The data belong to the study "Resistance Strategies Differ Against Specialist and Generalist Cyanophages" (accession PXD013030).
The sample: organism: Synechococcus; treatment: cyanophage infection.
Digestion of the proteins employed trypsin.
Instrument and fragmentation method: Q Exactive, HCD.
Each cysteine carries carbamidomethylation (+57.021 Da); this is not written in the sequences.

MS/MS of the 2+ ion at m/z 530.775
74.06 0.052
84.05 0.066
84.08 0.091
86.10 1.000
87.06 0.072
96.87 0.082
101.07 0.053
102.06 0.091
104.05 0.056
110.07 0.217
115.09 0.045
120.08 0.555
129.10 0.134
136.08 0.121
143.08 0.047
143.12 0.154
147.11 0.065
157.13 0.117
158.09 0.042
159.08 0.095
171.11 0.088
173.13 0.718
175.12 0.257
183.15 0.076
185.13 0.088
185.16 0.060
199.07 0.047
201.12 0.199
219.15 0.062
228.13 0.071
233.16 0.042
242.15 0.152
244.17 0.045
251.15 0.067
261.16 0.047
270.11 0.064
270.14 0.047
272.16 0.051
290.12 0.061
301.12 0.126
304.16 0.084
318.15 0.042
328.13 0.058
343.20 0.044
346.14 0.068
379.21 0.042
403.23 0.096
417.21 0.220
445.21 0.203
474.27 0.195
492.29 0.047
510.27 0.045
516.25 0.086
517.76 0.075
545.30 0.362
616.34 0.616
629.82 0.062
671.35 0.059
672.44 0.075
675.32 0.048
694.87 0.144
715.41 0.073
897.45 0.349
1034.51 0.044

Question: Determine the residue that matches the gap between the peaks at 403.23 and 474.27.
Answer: It works out to 71.04, which fits alanine (A) (residue mass 71.04).

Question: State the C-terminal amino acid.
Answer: R, arginine.

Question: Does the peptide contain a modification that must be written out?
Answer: Yes, the peptide has cyclisation to pyroglutamate on the N-terminus.

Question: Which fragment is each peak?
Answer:
84.05	a(1)+
101.07	imm. Q
102.06	imm. E
120.08	imm. F
158.09	y(1)-NH3+
175.12	y(1)+
199.07	b(2)+
242.15	int(VAA)
304.16	y(2)+
318.15	a(3)+
328.13	b(3)-H2O+
346.14	b(3)+
403.23	y(3)+
417.21	a(4)+
445.21	b(4)+
474.27	y(4)+
516.25	b(5)+
545.30	y(5)+
616.34	y(6)+
715.41	y(7)+

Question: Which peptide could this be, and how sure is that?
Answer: [Gln->pyro-Glu]-QSFVAAAVER - 99%